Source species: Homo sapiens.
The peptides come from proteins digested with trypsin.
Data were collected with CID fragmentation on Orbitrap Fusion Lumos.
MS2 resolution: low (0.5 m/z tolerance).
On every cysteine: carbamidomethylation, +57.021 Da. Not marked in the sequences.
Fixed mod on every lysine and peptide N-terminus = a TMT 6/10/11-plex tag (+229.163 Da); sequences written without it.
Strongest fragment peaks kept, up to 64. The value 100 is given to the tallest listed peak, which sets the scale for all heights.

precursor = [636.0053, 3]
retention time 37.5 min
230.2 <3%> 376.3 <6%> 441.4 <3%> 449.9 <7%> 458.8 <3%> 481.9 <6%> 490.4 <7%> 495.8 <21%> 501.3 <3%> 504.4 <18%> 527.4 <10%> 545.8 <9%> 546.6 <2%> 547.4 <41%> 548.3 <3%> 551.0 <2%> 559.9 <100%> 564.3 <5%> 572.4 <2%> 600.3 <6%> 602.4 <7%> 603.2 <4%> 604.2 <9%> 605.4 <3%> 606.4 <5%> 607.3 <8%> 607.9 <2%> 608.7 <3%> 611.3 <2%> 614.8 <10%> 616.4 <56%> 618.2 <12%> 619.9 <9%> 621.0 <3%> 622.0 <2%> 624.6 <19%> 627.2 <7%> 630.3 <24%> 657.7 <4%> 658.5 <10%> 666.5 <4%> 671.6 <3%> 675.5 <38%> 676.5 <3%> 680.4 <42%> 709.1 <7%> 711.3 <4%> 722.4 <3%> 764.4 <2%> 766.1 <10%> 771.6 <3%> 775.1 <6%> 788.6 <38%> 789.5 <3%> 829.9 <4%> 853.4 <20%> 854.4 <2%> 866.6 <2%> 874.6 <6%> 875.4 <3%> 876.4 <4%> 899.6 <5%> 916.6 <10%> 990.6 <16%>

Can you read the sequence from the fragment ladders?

The 3+ precursor at m/z 636.0053 corresponds to a neutral mass of 1904.994 Da.

y series, C-terminal end first, starting from the mass of water plus a proton (19.018):
y1 376.3: +357.3 = K(+229.16)
y2 490.4: +114.1 = N
y3 547.4: +57.0 = G
y4 675.5: +128.1 = Q
y5 788.6: +113.1 = L/I
y6 916.6: +128.0 = Q
Subtract the last y ion from the whole peptide (MH+): 989.4 = an unassigned stretch

From a start of one proton (1.007), the b ions read from the N-terminal end:
b? 722.4: +721.4 = an unassigned stretch
b? 853.4: +131.0 = M
b? 990.6: +137.2 = H

Sequence with mass gaps: {721.4}MHQLQGNK. I and L are not distinguished.

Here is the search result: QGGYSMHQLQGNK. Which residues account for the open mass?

(+229.16)-QGGYS accounts for the 721.4 gap (calc. 721.360).
Peptide mass: 1904.993 Da (calculated).

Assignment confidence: 99%
Interpreted peaks:
376.3 → y1
458.8 → y6^2
490.4 → y2
495.8 → b7^2
527.4 → y7^2
547.4 → y3
548.3 → y3 isotope
559.9 → b8^2
607.3 → b9-18^2 or a4
616.4 → b9^2
630.3 → prec-18^3
658.5 → y4-17
675.5 → y4
676.5 → y4 isotope
680.4 → b10^2
722.4 → b5
766.1 → b12^2 or y12-18^2
771.6 → y5-17
775.1 → y12^2
788.6 → y5
789.5 → y5 isotope
853.4 → b6
854.4 → b6 isotope
899.6 → y6-17
916.6 → y6
990.6 → b7